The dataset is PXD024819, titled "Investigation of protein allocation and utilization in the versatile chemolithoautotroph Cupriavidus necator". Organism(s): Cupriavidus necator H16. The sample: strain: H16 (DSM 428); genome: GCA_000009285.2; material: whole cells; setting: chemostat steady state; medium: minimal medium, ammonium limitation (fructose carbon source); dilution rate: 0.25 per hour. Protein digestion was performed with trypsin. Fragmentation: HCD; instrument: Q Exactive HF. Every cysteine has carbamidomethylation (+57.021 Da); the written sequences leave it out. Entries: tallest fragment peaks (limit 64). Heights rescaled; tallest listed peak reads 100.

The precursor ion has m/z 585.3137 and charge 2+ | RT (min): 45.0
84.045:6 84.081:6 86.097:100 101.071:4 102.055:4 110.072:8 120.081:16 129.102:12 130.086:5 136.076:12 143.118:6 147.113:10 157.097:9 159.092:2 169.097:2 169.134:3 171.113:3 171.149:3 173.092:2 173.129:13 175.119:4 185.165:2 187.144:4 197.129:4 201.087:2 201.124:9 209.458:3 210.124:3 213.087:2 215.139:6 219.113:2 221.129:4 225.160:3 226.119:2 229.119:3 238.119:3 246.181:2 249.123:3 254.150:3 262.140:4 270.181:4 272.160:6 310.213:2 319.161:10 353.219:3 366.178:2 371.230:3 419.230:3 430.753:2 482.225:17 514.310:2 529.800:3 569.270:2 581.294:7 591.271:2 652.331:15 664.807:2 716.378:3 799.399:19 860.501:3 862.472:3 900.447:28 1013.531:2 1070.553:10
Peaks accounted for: 147.113 [y1 +K], 262.140 [y2 +D], 319.161 [y3 +G], 482.225 [y4 +Y], 581.294 [y5 +V], 652.331 [y6 +A], 799.399 [y7 +F], 900.447 [y8 +T], 1013.531 [y9 +I], 1070.553 [y10 +G], 157.097 [b2 +VG], 270.181 [b3 +I], 371.230 [b4 +T], 130.086 [y1-NH3], 353.219 [b4-H2O], 129.102 [a2], 143.118 [GI-CO internal], 171.113 [GI internal], 187.144 [IT-CO internal], 197.129 [IT-H2O internal], 215.139 [IT internal], 219.113 [FA internal], 221.129 [TF-CO internal], 249.123 [TF internal], 254.150 [GIT-H2O internal], 272.160 [GIT internal], 419.230 [GITF internal], 84.081 [Imm-K-NH3], 86.097 [Imm-L/I], 120.081 [Imm-F], 136.076 [Imm-Y]
Sequence: VGITFAVYGDK
Probability: 99%
Modified residues: none; Monoisotopic mass: 1168.6128 Da; Error: +0.0 ppm; Backbone bonds with an ion: 10 of 10; Protein match: Circularly permuted type 2 ATP-grasp protein (H16_A1180, Q0KCF0); Location: 65-75; Taxon: Cupriavidus necator; Precursor neutral mass: 1168.613 Da